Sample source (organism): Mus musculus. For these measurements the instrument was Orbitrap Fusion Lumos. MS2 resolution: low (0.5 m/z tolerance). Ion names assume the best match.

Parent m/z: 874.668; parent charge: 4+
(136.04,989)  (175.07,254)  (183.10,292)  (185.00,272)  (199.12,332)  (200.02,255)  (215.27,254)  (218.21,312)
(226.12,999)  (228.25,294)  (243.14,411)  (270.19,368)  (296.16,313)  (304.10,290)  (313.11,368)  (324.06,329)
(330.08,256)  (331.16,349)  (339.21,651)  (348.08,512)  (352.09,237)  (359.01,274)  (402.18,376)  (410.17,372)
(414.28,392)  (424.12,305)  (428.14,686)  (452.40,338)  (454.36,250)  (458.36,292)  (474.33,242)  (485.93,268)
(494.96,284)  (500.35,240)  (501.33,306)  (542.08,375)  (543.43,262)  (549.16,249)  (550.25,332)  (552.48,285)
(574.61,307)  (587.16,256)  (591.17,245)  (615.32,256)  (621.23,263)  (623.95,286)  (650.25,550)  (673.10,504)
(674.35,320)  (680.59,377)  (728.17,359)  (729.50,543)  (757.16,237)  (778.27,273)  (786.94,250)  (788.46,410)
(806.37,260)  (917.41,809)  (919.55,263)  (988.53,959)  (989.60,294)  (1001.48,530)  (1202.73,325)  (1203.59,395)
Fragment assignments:
  218.21 y2 +AK
  331.16 y3 +L
  402.18 y4 +A
  788.46 y8
  917.41 y9 +E
  988.53 y10 +A
  494.96 y10^2
  1202.73 y12 +TL
  270.19 b2 +RL
  650.25 b5 +S[+79.9663]NV
  778.27 b13^2
  339.21 b3-H3PO4
  729.50 b13-H3PO4^2
  806.37 y16^2 or b7-H3PO4
  989.60 y10 13C
Peptide call: RLS[+79.9663]NVS[+79.9663]SSGS[+79.9663]INLLESPQLATLAEDVTAALAK
How sure: 0.15
Lower-ranked matches: RLS[+79.9663]NVSSS[+79.9663]GS[+79.9663]INLLESPQLATLAEDVTAALAK, probability 0.10; RLS[+79.9663]NVSS[+79.9663]SGS[+79.9663]INLLESPQLATLAEDVTAALAK, probability 0.10; RLS[+79.9663]NVSS[+79.9663]S[+79.9663]GSINLLESPQLATLAEDVTAALAK, probability 0.10
Neutral mass: 3494.643 Da